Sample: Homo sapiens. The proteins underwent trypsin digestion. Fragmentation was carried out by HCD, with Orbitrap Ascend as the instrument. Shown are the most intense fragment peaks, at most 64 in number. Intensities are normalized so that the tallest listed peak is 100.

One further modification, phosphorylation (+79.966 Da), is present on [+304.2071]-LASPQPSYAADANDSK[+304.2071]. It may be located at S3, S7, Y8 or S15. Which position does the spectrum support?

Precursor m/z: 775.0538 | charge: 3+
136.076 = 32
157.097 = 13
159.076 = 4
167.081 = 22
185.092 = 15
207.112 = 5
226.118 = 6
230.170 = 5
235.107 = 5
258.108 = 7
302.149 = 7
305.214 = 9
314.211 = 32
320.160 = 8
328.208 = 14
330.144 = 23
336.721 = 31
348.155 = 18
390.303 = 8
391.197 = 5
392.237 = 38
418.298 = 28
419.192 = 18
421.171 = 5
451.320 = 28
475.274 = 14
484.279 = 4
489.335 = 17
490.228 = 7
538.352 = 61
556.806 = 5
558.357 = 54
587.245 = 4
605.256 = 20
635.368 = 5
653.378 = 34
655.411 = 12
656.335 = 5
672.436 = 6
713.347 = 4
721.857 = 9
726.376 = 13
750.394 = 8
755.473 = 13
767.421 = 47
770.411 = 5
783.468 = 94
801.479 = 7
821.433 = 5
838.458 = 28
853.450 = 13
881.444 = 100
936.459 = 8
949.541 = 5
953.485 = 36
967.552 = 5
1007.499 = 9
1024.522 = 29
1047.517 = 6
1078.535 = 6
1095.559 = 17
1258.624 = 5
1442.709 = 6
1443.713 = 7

The modification is on S3: [+304.2071]-LAS[+79.9663]PQPSYAADANDSK[+304.2071]. y11++ at 721.857, b5 at 881.444 and y11 at 1442.709 can be matched with the modification on S3, but not with it on S7. The site that agrees with y11++ at 721.857, b5 at 881.444 and y11 at 1442.709 is S3 and not Y8. There is a fit between y2 at 538.352, y4 at 767.421 and b5 at 881.444 and S3, and none between y2 at 538.352, y4 at 767.421 and b5 at 881.444 and S15.

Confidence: 0.99
Ion assignments: 451.320 = y1, 538.352 = y2, 653.378 = y3, 767.421 = y4, 838.458 = y5, 953.485 = y6, 1024.522 = y7, 1095.559 = y8, 1258.624 = y9, 1442.709 = y11, 721.857 = y11++, 418.298 = b1, 489.335 = b2, 656.335 = b3, 881.444 = b5, 635.368 = y3-H2O, 750.394 = y4-NH3, 821.433 = y5-NH3, 936.459 = y6-NH3, 1007.499 = y7-NH3, 1078.535 = y8-NH3, 713.347 = y11-NH3++, 558.357 = b3-H3PO4, 655.411 = b4-H3PO4, 783.468 = b5-H3PO4, 967.552 = b7-H3PO4, 1047.517 = b7-H2O, 390.303 = a1, 853.450 = a5, 157.097 = internal PS-CO, 167.081 = internal PS-H2O, 185.092 = internal PS, 207.112 = internal YA-CO, 226.118 = internal PQ, 235.107 = internal YA, 258.108 = internal AAD, 330.144 = internal PSY-H2O, 348.155 = internal PSY, 419.192 = internal PSYA, 421.171 = internal YAAD, 490.228 = internal PSYAA, 605.256 = internal PSYAAD, 136.076 = Y immonium, 305.214 = intact tag, 1443.713 = y11 iso1